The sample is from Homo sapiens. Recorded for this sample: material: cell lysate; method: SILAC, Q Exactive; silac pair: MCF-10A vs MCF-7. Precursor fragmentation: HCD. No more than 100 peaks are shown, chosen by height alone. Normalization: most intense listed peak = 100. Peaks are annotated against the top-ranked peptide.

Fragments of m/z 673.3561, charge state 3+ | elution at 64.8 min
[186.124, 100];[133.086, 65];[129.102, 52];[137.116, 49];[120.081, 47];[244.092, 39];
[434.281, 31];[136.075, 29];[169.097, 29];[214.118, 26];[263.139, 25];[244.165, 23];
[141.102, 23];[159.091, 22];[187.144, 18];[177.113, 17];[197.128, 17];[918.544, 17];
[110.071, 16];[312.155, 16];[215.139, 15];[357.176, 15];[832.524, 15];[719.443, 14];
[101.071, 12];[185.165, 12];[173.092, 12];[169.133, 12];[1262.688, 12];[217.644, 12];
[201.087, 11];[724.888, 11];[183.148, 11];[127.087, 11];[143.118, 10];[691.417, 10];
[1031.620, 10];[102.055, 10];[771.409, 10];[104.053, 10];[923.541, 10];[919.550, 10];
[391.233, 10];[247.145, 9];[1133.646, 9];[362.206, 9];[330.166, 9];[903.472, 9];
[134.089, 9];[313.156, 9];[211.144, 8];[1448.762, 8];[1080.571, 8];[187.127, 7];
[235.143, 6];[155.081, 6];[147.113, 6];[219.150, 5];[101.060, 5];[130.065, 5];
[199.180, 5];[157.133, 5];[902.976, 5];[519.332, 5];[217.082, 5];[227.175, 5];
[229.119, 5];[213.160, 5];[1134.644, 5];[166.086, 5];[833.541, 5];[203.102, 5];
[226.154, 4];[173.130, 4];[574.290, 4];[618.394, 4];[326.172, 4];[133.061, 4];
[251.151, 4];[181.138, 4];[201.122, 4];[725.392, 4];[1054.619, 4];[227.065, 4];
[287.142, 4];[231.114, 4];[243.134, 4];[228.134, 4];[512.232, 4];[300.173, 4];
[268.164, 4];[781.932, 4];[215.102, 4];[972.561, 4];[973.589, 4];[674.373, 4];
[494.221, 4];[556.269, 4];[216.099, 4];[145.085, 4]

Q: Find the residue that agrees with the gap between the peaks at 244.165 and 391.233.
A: The two peaks differ by 147.068; this matches phenylalanine (F), residue mass 147.068.

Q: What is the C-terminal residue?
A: Residue: lysine (K).

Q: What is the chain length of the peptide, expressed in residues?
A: Its length is 17 residues.

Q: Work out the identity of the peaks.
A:
y1 147.113
y2 244.165
y3 391.233
y4 519.332
y5 618.394
y6 719.443
y7 832.524
y10 1133.646
y11 1262.688
y12 1448.762
y12++ 724.888
y15++ 902.976
b2 214.118
y1-H2O 129.102
y2-H2O 226.154
a2 186.124
int DQL 357.176
imm(Q) 101.071
imm(E) 102.055
imm(F) 120.081
imm(W) 159.091
a2 M+1 187.127
y12++ M+1 725.392
y15++ M+1 903.472
y10 M+1 1134.644

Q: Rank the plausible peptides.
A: NVDQLWEDSVLTVKFPK, probability 0.99

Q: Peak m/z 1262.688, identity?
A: At m/z 1262.688: y11, corresponding to the last 11 residues (EDSVLTVKFPK), charge 1+.